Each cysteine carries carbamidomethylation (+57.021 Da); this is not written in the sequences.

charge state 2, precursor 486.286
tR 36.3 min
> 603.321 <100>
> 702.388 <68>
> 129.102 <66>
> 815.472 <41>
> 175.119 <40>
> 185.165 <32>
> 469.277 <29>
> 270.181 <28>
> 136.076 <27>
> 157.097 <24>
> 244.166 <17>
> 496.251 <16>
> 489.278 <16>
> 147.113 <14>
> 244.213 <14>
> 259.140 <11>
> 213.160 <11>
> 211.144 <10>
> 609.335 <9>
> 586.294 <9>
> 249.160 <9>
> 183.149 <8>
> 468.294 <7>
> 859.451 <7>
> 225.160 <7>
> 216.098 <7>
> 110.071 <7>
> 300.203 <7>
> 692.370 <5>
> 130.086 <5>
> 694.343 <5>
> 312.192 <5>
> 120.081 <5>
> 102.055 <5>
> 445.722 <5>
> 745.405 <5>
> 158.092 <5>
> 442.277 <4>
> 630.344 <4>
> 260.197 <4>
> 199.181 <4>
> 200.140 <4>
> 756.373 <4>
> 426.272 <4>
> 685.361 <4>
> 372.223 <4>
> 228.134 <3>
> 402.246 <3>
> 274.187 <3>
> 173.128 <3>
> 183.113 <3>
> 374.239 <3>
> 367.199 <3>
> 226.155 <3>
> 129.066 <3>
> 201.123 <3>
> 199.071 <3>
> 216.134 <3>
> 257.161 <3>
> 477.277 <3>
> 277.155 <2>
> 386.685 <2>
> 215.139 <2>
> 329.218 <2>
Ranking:
- GVLVNSQVR, probability 99%
Monoisotopic mass: 970.5560 Da
Intensity explained: 61%
Bond coverage: 7 of 8
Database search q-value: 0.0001
Protein match: LIM zinc finger domain containing protein (EHI_025450, C4M332)
Position in protein: 115-123
Species: Entamoeba histolytica
Measured neutral mass: 970.557 Da
Annotated peaks: 129.102 [a2], 157.097 [b2], 158.092 [y1-17], 175.119 [y1], 185.165 [internal-VL-28], 200.140 [internal-QV-28], 213.160 [internal-VL], 216.098 [internal-SQ], 228.134 [internal-QV], 257.161 [y2-17], 270.181 [b3], 274.187 [y2], 402.246 [y3], 426.272 [internal-VLVN], 477.277 [prec-18^2], 489.278 [y4], 586.294 [y5-17], 603.321 [y5], 685.361 [y6-17], 702.388 [y6], 815.472 [y7]

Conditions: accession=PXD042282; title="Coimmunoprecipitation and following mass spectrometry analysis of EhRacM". Sample from Entamoeba histolytica HM-1:IMSS. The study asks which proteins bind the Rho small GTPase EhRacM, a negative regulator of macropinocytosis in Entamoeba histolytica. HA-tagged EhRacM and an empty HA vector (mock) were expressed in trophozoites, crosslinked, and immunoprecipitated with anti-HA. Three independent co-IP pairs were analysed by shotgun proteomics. The digesting enzyme was trypsin. What were the spectra measured on? Orbitrap Fusion Lumos.